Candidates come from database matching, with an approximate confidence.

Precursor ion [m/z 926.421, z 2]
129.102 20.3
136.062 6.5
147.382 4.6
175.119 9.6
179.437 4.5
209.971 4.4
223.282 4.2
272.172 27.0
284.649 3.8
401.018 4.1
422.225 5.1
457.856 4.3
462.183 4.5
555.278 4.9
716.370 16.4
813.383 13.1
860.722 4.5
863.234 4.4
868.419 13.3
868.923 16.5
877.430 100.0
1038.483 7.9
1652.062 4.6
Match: unidentified
Precursor neutral mass: 1850.827 Da

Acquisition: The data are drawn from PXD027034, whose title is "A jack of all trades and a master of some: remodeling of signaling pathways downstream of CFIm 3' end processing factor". Sample source (organism): Homo sapiens. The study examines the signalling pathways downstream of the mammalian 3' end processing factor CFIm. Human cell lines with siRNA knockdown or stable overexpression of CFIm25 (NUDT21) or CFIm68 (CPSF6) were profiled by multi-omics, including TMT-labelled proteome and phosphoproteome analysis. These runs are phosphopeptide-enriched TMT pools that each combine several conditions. Sample details: material: cultured cells (cell line). Run on Q Exactive HF.